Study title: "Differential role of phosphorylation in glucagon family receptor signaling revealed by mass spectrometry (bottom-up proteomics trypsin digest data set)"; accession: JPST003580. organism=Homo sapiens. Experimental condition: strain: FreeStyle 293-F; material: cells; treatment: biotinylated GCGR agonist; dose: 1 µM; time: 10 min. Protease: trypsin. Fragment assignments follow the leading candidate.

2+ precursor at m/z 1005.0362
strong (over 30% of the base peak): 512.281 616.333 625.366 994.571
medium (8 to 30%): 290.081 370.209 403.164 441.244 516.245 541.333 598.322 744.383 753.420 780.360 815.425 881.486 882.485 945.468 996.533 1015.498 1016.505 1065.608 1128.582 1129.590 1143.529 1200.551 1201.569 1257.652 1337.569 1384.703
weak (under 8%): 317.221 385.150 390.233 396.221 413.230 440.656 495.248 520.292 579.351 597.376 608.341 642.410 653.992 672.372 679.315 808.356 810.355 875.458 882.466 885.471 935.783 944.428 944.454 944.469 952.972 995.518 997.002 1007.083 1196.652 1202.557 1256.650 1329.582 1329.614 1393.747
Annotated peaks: 390.233 y(4) | 616.333 y(6) | 744.383 y(7) | 815.425 y(8) | 944.469 y(9) | 1015.498 y(10) | 1128.582 y(11) | 1256.650 y(12) | 1384.703 y(13) | 370.209 b(3) | 441.244 b(4) | 512.281 b(5) | 625.366 b(6) | 753.420 b(7) | 881.486 b(8) | 994.571 b(9) | 1065.608 b(10) | 1393.747 b(13) | 598.322 y(6)-H2O | 875.458 y(17)-H2O^2+ | 495.248 b(5)-NH3 | 608.341 b(6)-NH3 | 597.376 a(6) | 996.533 precursor-NH3^2+ | 1016.505 y(10) iso1 | 1129.590 y(11) iso1 | 1257.652 y(12) iso1
Best hit: (cam)-ALQAAIQQLAEAQPEATAK
Probability: 0.75
Close rivals: none
Measured neutral mass: 2008.058 Da